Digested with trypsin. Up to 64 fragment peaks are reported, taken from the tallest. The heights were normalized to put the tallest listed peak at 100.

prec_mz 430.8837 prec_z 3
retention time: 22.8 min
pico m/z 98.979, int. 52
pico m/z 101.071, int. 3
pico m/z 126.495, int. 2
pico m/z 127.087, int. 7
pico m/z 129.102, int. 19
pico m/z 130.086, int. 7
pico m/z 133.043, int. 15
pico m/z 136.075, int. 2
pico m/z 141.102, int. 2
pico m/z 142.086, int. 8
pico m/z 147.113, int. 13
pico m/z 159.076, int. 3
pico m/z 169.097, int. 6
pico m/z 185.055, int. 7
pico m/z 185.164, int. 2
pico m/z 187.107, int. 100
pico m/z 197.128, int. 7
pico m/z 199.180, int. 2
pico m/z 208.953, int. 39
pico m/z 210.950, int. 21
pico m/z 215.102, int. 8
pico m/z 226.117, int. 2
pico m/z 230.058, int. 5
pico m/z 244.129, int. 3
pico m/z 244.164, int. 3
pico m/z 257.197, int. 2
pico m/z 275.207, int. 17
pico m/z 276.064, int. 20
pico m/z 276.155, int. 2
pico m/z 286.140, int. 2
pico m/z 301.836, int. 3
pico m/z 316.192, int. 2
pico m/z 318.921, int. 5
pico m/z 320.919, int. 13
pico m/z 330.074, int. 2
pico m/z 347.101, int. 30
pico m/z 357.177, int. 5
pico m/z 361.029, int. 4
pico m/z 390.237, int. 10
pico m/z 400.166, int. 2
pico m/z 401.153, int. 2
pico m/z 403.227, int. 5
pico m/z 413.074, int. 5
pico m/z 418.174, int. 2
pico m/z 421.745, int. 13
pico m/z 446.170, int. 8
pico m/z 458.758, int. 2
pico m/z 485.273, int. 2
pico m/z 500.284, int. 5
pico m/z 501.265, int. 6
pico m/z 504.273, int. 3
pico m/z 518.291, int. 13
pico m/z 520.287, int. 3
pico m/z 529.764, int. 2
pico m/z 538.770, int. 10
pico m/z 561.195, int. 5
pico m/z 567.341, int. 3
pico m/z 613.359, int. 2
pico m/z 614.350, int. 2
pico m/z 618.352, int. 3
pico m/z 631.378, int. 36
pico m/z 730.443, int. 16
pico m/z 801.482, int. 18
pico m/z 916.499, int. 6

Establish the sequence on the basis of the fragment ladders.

The neutral mass is 1289.629 Da for the 3+ precursor at m/z 430.8837.

For the y series, read from the C-terminus and start from water plus a proton (19.018):
y1 147.113: +128.095 = K
y2 275.207: +128.094 = K
y3 390.237: +115.030 = D
y4 518.291: +128.054 = Q
y5 631.378: +113.087 = L/I
y6 730.443: +99.065 = V
y7 801.482: +71.039 = A
y8 916.499: +115.017 = D
Remaining mass between the last y ion and MH+: 374.14 = residues left unassigned

Starting from a proton (1.007), the b series reads from the N-terminus:
b2 215.102: +214.095 = a gap consistent with D + V
b ion 561.195: +346.093 = a gap consistent with C(+57.02) + W

b 215.102 plus y 916.499 differs from the neutral mass plus two protons by 160.04 = C(+57.02)

Together the steps give [gap 214.095]C[Carbamidomethyl]DAVLQDKK, with each open stretch written as its mass. I and L are not distinguished.

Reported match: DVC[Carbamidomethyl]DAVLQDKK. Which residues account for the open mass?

DV weighs 214.095, for the gap of 214.095.
Whole peptide: calculated 1289.629 Da, measured 1289.629.

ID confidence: near certain
Peaks accounted for: imm Q at 101.07, y1-18 at 129.10, y1-17 at 130.09, imm C(cam) at 133.04, y1 at 147.11, a2 at 187.11, b2 at 215.10, internal DK at 244.13, y2-18 at 257.20, y2 at 275.21, internal C[Carbamidomethyl]D at 276.06, internal DAV at 286.14, y5^2 at 316.19, internal C[Carbamidomethyl]DA at 347.10, internal LQD at 357.18, y3 at 390.24, internal VC[Carbamidomethyl]DA at 446.17, y8^2 at 458.76, internal LQDK at 485.27, y4-18 at 500.28, y4-17 at 501.27, y4 at 518.29, y9-18^2 at 529.76, y9^2 at 538.77, b5 at 561.20, y5-18 at 613.36, y5-17 at 614.35, y5 at 631.38, y6 at 730.44, y7 at 801.48, y8 at 916.50